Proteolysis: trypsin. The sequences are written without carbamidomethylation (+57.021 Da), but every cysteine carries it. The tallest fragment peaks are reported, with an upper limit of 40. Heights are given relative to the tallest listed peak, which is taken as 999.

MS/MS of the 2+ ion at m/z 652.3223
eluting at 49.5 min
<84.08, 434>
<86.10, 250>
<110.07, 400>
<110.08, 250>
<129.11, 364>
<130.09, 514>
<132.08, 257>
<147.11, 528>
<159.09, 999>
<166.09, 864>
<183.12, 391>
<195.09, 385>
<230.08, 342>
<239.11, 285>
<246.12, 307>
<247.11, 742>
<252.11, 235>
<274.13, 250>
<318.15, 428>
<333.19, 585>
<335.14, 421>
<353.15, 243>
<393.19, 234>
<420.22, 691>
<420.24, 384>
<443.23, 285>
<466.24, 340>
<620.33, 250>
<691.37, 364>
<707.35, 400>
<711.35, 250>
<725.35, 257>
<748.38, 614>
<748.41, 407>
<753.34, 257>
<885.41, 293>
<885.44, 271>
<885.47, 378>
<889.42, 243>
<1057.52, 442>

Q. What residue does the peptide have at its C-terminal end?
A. That is lysine (K).

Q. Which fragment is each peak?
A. 110.07 (imm. H) | 147.11 (y1) | 159.09 (imm. W) | 247.11 (b2) | 252.11 (internal-HGG) | 318.15 (b3) | 333.19 (y2) | 420.22 (y3) | 443.23 (y8^2+) | 691.37 (y6) | 707.35 (b8-CH4SO) | 748.41 (y7) | 753.34 (b8-H2O) | 885.44 (y8)

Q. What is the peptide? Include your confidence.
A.
- VM(ox)ATHGGTISWK	99%